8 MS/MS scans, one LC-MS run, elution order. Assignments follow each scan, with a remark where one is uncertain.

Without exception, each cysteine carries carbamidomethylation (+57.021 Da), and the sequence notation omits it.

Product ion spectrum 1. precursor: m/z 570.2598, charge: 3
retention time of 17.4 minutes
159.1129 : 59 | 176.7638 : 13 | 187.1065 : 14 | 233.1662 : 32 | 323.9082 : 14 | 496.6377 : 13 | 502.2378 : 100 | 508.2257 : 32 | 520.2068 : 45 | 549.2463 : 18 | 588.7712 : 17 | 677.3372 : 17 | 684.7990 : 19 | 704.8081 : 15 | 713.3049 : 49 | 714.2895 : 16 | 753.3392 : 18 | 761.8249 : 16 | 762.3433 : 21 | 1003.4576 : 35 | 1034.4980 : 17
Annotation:
- 549.2463: y4
- 677.3372: y5 +K
- 1003.4576: y8 +PND
- 502.2378: y8^2
- 684.7990: y11^2 +SYD
- 713.3049: y12^2 +G
- 761.8249: y13^2 +P
- 508.2257: y13^3
- 187.1065: b2 +SV
- 159.1129: a2
Potential peptides:
1. SVPGSYDPNDKENMR	90%
PTMs: none; Error: +3.1 ppm; Order not shown by the fragments: S1-V2, S5-D7, P8-D10, E12-R15

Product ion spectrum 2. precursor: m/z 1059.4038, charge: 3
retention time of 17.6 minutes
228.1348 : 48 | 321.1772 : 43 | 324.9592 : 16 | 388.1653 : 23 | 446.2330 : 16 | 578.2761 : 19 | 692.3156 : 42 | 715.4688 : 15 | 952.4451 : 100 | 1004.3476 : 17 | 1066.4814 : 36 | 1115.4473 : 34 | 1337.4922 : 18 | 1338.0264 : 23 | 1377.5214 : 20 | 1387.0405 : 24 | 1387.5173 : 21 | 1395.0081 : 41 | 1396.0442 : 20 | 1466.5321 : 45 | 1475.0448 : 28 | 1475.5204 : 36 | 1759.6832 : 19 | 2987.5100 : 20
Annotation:
- 321.1772: y3 +SSK
- 578.2761: y5 +EQ
- 692.3156: y6 +N
- 952.4451: y8 +PY
- 1066.4814: y9 +N
- 1115.4473: y18^2
- 1337.4922: y22^2
- 1395.0081: y23^2 +D
- 1475.0448: y24^2 +C
- 228.1348: b2 +NL
- 388.1653: b3 +C
- 1466.5321: y24-NH3^2
Potential peptides:
1. NLCDSNNEGNYHCDQECNPYNEQSSK	90%
PTMs: only the fixed ones; Error: -1.3 ppm; Order not shown by the fragments: N1-L2, S5-E8, G9-C17, P19-Y20, E22-Q23, S24-K26

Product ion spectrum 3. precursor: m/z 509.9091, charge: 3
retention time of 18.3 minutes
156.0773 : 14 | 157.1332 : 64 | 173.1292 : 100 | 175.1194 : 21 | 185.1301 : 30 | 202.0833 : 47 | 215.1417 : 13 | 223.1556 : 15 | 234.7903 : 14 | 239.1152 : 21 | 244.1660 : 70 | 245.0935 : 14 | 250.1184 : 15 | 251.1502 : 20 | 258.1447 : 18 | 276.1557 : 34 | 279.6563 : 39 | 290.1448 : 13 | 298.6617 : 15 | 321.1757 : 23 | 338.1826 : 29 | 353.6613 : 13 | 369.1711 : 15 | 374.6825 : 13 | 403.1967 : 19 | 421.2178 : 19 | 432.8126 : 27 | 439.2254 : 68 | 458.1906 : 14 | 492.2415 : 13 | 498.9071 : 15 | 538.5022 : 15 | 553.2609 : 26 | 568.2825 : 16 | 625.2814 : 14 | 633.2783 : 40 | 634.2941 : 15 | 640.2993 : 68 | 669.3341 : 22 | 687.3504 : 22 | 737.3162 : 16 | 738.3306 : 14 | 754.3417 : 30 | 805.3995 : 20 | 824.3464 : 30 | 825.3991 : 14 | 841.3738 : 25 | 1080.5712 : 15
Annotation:
- 276.1557: y2 +EK
- 553.2609: y4 +NY
- 640.2993: y5 +S
- 754.3417: y6 +N
- 841.3738: y7 +S
- 338.1826: b3 +SLH
- 439.2254: b4 +T
- 687.3504: b6 +FT
- 258.1447: y2-H2O
- 737.3162: y6-NH3
- 824.3464: y7-NH3
- 421.2178: b4-H2O
- 568.2825: b5-H2O
- 669.3341: b6-H2O
- 173.1292: a2
- 202.0833: internal SN
- 223.1556: internal LH-CO
- 239.1152: internal HT
- 251.1502: internal LH
Potential peptides:
1. SLHTFTSNSNYEK	99%
PTMs: none; Error: +3.5 ppm; Order not shown by the fragments: S1-H3, F5-T6, N10-Y11, E12-K13

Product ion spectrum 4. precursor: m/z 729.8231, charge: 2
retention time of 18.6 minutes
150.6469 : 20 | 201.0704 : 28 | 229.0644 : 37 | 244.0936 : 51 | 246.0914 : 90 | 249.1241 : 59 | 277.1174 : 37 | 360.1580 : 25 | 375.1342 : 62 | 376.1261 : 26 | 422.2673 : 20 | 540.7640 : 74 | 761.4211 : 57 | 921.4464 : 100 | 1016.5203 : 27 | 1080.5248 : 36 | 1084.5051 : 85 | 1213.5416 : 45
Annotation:
- 761.4211: y7
- 921.4464: y8 +C
- 1084.5051: y9 +Y
- 1213.5416: y10 +E
- 246.0914: b2 +MN
- 375.1342: b3 +E
- 229.0644: b2-NH3
- 244.0936: internal NE
- 376.1261: internal CTN
Potential peptides:
1. MNEYCTNNSVVK	90%
PTMs: only the fixed ones; Error: +2.6 ppm; Order not shown by the fragments: M1-N2, T6-K12

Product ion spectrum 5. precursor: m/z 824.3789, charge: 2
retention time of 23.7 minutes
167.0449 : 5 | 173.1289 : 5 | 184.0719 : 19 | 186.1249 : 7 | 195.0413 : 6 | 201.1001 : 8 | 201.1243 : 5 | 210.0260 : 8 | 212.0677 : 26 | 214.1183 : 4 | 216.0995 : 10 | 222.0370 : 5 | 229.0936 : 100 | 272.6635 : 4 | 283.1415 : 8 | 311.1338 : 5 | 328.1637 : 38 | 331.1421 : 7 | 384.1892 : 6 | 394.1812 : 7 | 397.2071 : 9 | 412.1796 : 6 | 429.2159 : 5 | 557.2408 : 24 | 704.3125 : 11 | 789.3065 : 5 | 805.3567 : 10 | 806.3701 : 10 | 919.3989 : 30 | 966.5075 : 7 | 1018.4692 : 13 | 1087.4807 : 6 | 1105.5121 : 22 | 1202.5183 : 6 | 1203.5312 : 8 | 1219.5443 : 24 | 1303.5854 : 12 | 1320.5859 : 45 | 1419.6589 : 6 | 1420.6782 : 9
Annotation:
- 397.2071: y3 +SYK
- 557.2408: y4 +C
- 704.3125: y5 +F
- 805.3567: y6 +T
- 919.3989: y7 +N
- 1018.4692: y8 +V
- 1219.5443: y10 +NS
- 1320.5859: y11 +T
- 1419.6589: y12 +V
- 229.0936: b2 +NN
- 328.1637: b3 +V
- 1087.4807: y9-H2O
- 1202.5183: y10-NH3
- 212.0677: b2-NH3
- 311.1338: b3-NH3
- 412.1796: b4-NH3
- 201.1001: a2
- 173.1289: internal VT-CO
- 186.1249: internal NV-CO
- 201.1243: internal VT
- 214.1183: internal NV
- 216.0995: internal TN
Potential peptides:
1. NNVTNSVNTFCSYK	99%
PTMs: only the fixed ones; Error: +4.5 ppm; Order not shown by the fragments: N5-S6, S12-K14

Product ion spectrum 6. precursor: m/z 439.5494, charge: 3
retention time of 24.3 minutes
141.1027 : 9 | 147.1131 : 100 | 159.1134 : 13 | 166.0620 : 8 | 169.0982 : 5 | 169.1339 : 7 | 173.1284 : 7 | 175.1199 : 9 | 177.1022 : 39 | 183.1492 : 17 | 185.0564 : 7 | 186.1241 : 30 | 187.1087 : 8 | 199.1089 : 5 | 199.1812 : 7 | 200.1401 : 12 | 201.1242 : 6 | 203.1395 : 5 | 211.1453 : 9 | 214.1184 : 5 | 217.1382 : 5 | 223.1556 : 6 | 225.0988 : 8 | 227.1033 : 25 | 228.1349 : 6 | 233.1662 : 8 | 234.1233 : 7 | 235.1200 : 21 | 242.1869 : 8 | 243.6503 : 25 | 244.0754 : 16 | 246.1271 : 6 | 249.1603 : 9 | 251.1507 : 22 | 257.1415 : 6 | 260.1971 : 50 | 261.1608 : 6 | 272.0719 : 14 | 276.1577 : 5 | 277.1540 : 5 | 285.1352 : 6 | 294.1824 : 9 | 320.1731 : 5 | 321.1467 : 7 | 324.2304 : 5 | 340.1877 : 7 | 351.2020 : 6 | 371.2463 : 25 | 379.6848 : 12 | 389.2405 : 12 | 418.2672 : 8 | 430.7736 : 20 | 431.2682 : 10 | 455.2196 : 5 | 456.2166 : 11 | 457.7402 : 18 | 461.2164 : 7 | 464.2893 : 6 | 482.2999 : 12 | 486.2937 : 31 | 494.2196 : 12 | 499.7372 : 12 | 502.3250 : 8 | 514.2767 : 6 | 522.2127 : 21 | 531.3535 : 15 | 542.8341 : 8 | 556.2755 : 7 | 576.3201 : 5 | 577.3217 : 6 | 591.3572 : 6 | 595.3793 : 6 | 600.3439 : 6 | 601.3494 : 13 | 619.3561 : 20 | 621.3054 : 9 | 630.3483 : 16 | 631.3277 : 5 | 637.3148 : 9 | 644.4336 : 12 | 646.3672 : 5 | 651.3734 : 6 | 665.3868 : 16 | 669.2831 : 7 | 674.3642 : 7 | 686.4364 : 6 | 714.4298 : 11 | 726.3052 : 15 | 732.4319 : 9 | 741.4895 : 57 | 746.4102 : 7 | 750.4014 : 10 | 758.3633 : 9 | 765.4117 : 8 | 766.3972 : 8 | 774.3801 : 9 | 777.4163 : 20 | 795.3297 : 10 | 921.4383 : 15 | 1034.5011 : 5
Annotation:
- 147.1131: y1 +K
- 260.1971: y2 +I
- 389.2405: y3 +E
- 486.2937: y4 +P
- 243.6503: y4^2
- 630.3483: y6 +GS
- 777.4163: y7 +F
- 457.7402: y8^2 +H
- 242.1869: y2-H2O
- 272.0719: b2-H2O
- 522.2127: b4-H2O
- 669.2831: b5-H2O
- 726.3052: b6-H2O
- 340.1877: internal PEI
Potential peptides:
1. ECLHFGSPEIK	99%
PTMs: only the fixed ones; Error: +2.5 ppm; Order not shown by the fragments: E1-L3, G6-S7

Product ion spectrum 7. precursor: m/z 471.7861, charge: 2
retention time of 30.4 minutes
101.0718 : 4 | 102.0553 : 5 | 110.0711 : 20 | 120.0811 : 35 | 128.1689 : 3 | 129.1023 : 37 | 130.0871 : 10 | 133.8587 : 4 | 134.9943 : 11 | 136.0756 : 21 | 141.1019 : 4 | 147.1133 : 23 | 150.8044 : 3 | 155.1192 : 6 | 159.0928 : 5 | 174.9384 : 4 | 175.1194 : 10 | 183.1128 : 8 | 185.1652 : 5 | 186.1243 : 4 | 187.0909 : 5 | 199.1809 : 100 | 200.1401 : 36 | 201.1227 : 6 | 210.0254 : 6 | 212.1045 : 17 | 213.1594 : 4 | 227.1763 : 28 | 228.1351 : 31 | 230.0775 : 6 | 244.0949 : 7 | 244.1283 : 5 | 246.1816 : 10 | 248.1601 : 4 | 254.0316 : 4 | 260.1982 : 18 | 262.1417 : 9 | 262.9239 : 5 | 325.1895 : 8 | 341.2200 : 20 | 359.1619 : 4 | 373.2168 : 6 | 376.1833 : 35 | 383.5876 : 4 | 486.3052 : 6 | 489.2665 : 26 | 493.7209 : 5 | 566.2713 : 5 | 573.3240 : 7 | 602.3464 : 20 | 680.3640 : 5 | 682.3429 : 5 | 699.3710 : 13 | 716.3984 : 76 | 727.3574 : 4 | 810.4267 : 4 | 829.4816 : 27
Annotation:
- 147.1133: y1 +K
- 262.1417: y2 +D
- 376.1833: y3 +N
- 489.2665: y4 +I
- 602.3464: y5 +L
- 716.3984: y6 +N
- 829.4816: y7 +I
- 227.1763: b2 +II
- 341.2200: b3 +N
- 129.1023: y1-H2O
- 130.0871: y1-NH3
- 244.1283: y2-H2O
- 359.1619: y3-NH3
- 699.3710: y6-NH3
- 199.1809: a2
- 200.1401: internal IN-CO
- 228.1351: internal IN
- 230.0775: internal ND
Potential peptides:
1. IINLINDK	70%
2. LLNLLNDK	30%
The I/L forms fit the peaks equally well.

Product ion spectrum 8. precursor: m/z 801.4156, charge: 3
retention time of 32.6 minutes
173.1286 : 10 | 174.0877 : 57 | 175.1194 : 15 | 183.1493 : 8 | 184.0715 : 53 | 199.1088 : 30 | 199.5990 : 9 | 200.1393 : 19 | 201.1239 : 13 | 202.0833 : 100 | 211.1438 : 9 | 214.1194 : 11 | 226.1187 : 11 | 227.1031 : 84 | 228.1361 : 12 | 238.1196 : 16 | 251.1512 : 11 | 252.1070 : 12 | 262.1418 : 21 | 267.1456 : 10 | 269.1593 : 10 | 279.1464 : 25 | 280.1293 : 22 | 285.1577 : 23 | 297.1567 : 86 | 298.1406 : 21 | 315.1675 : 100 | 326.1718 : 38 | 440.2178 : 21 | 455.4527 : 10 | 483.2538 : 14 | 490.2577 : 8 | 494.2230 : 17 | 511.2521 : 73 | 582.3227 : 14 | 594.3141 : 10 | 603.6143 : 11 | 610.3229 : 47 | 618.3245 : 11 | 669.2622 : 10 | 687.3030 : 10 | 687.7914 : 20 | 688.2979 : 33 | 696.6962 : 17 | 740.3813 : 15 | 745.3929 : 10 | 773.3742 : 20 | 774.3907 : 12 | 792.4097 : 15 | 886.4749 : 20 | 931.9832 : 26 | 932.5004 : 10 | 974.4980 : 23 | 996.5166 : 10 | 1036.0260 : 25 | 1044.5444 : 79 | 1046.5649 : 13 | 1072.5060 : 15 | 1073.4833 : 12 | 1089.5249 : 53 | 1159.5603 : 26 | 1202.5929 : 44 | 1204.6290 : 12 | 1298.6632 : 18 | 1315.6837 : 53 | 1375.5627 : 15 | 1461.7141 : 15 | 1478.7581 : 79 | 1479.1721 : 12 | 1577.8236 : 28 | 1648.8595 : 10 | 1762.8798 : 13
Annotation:
- 262.1418: y2 +DK
- 974.4980: y8
- 1089.5249: y9 +D
- 1202.5929: y10 +I
- 1315.6837: y11 +L
- 1478.7581: y12 +Y
- 1577.8236: y13 +V
- 1648.8595: y14 +A
- 1762.8798: y15 +N
- 1044.5444: y18^2 +PEV
- 696.6962: y18^3
- 202.0833: b2 +NS
- 315.1675: b3 +I
- 1072.5060: y9-NH3
- 1298.6632: y11-NH3
- 1461.7141: y12-NH3
- 1036.0260: y18-NH3^2
- 184.0715: b2-H2O
- 297.1567: b3-H2O
- 298.1406: b3-NH3
- 174.0877: a2
- 173.1286: internal SI-CO
- 183.1493: internal IP-CO
- 199.1088: internal PE-CO
- 200.1393: internal NI-CO
- 201.1239: internal SI
- 211.1438: internal IP
- 214.1194: internal VN
- 227.1031: internal PE
- 228.1361: internal NI
- 285.1577: internal VNA
- 326.1718: internal PEV
- 440.2178: internal PEVN
- 511.2521: internal PEVNA
- 610.3229: internal PEVNAV
Potential peptides:
1. NSIPEVNAVYLIDNNKENIDK	99%
PTMs: none; Error: +5.2 ppm; Order not shown by the fragments: N1-S2, P4-V6, N14-I19, D20-K21

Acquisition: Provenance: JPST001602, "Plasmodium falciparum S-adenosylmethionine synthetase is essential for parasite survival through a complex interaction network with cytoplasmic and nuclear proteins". Biotin labelling (50 µM); streptavidin bead enrichment; SP3 tryptic digestion; nanoLC on HSS-T3 C18 with a 40-min gradient; Orbitrap Exploris 480 positive-mode DDA Top10; label-free quantification in MaxQuant; three technical replicates. Conditions of this sample: organism: Plasmodium falciparum; strain: NF54; extract: streptavidin pull-down of biotinylated proteins; method: nanoLC-MS/MS Orbitrap Exploris 480 DDA positive mode. The digestion used trypsin. Fragmentation | HCD.